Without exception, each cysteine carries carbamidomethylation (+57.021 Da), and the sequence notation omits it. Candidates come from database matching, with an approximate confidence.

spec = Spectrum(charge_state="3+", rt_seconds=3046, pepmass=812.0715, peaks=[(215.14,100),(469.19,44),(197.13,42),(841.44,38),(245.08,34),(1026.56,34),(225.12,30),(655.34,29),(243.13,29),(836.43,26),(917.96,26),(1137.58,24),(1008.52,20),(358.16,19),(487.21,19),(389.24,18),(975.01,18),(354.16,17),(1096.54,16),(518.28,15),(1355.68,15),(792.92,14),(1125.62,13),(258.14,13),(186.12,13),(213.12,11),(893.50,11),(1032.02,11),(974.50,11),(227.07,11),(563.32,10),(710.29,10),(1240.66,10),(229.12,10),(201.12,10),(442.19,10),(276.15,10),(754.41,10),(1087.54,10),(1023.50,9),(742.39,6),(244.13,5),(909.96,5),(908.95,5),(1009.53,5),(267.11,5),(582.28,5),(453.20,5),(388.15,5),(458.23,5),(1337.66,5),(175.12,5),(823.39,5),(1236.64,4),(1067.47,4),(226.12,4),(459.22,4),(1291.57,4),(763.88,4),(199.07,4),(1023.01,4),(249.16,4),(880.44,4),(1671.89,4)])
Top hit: ELEDLYSTKDDVGKSVHELEK
Match probability: 99%
Modified residues: none; Mass error: +0.6 ppm; Bond coverage: 17 of 20; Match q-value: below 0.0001; From protein: Myosin motor domain-containing protein (DPMN_026642, A0A9D4RDQ0); Position in protein: 1405-1425
Identified fragments: internal-GK at 186.12 | internal-DL-CO at 201.12 | a2 at 215.14 | b2-H2O at 225.12 | internal-ED-H2O at 227.07 | internal-DL at 229.12 | b2 at 243.13 | internal-KD at 244.13 | internal-ED at 245.08 | y2-H2O at 258.14 | internal-HE at 267.11 | y2 at 276.15 | b3-H2O at 354.16 | internal-LED at 358.16 | y3 at 389.24 | internal-KDDV at 458.23 | b4-H2O at 469.19 | b4 at 487.21 | y4 at 518.28 | y10 2+ at 563.32 | b5-H2O at 582.28 | y5 at 655.34 | y13 2+ at 742.39 | y6 at 754.41 | y14 2+ at 792.92 | y15 2+ at 836.43 | y7 at 841.44 | y16-H2O 2+ at 908.95 | y16 2+ at 917.96 | y17 2+ at 974.50 | y17 2+ iso1 at 975.01 | y9-NH3 at 1009.53 | y18-H2O 2+ at 1023.01 | b18 2+ at 1023.50 | y9 at 1026.56 | y18 2+ at 1032.02 | y19-H2O 2+ at 1087.54 | y19 2+ at 1096.54 | y10 at 1125.62 | y11 at 1240.66 | b11-H2O at 1291.57 | y12-H2O at 1337.66 | y12 at 1355.68

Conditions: Taxon: Dreissena polymorpha. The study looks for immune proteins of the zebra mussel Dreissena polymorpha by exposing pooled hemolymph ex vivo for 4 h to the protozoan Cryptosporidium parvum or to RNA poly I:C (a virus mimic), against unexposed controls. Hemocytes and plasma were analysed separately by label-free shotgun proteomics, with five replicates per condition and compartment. Proteins were cut into peptides with trypsin. The instrument used was Q Exactive HF.